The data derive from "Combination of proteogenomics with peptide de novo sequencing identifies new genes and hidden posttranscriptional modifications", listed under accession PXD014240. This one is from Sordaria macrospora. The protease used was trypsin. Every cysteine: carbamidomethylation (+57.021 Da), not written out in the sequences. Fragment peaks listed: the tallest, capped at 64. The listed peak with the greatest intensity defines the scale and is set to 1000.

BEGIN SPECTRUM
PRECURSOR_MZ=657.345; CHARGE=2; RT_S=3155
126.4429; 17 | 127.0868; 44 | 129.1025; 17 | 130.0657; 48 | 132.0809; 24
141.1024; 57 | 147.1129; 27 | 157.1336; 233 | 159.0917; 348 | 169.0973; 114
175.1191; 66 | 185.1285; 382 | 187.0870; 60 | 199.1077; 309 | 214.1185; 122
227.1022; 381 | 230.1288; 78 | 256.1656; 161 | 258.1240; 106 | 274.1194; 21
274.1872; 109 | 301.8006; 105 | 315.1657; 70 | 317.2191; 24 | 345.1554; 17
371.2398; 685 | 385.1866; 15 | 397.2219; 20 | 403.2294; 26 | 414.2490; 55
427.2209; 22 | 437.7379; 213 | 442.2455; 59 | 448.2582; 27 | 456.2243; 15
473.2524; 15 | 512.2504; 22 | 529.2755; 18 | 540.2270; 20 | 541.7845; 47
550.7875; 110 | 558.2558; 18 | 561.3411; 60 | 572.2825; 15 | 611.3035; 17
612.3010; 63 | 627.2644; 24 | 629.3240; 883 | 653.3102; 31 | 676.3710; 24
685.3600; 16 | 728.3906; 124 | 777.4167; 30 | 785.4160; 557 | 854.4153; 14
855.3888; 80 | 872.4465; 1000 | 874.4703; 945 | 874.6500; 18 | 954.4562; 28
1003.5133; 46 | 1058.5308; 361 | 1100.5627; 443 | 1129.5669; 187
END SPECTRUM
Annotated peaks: 872.4465 [y8] | 629.3240 [y5] | 785.4160 [y7] | 185.1285 [b2] | 227.1022 [internal-PE] | 1058.5308 [y9] | 159.0917 [W immonium] | 199.1077 [internal-PE-CO] | 157.1336 [a2] | 1129.5669 [y10] | 256.1656 [b3] | 728.3906 [y6] | 274.1872 [y2] | 258.1240 [internal-AW] | 230.1288 [internal-AW-CO] | 175.1191 [y1] | 612.3010 [y5-NH3] | 442.2455 [b4] | 414.2490 [a4] | 403.2294 [y3] | 274.1194 [internal-WS] | 529.2755 [b5] | 345.1554 [internal-AWS] | 685.3600 [b7]
Interpretation: ALAWSGVPEEVR (99%)
PTMs: none
Molecular formula: C59H92N16O18
Theoretical neutral mass: 1312.6776 Da
Intensity explained: 60%
Bond coverage: 9 of 11
Protein's organism: Sordaria macrospora
Neutral mass: 1312.675 Da
Stretches of unproven order: A1-L2, P8-E9